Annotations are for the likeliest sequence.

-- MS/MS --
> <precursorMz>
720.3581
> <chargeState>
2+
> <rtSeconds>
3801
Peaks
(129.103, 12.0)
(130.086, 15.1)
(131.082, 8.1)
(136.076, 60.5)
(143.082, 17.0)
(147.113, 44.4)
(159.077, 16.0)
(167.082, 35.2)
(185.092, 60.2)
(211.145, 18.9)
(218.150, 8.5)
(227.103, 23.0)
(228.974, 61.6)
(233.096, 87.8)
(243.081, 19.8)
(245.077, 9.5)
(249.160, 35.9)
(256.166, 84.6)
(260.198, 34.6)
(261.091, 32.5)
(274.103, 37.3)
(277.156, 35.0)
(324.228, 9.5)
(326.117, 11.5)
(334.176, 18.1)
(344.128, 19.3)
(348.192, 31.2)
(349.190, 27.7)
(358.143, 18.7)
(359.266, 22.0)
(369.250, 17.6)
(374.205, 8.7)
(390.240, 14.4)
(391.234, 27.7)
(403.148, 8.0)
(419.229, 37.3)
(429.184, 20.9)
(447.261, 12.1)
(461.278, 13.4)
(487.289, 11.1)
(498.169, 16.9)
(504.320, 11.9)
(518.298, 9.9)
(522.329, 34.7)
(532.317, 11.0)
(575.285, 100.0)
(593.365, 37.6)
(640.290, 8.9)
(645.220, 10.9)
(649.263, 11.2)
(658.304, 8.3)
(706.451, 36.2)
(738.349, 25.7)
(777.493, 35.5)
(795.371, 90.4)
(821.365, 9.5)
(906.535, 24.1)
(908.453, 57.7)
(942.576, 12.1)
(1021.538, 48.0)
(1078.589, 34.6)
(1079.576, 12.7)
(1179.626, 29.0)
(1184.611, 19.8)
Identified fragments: {"233.096": "a2", "136.076": "immonium Y", "147.113": "y1", "593.365": "y5", "274.103": "int TGD", "706.451": "y6", "777.493": "y7", "522.329": "y4", "260.198": "y2", "1078.589": "y10", "261.091": "b2", "348.192": "int LAY", "1179.626": "y11", "906.535": "y8", "359.266": "y3", "243.081": "b2-H2O", "344.128": "b3-H2O", "334.176": "int AYV", "130.086": "y1-NH3", "447.261": "int LAYV", "129.103": "y1-H2O", "504.320": "y4-H2O", "645.220": "b6-H2O", "403.148": "int TGDE"}
Ranking: {"EMTGDEALAYVLK": "99%"}
Modified residues: none | Elemental formula: C63H102N14O22S | Mass error: +0.2 ppm | Cleavages seen: 10 of 12 | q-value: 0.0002 | Precursor neutral mass: 1438.702 Da
Probably mixed in: AALYLLGYPEMAK, 2+, precursor 720.38. Ions: b2 143.082, y2 218.150, b3 256.166, y3 349.190, b4 419.229, b5 532.317, y5 575.285, y6 738.349, y7 795.371, y8 908.453, y9 1021.538, y10 1184.611

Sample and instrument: The sample: organism: Metallosphaera javensis; material: whole cells; treatment: none (host monoculture). Cleavage enzyme: trypsin. How were the spectra acquired? On Orbitrap Exploris 480, using HCD.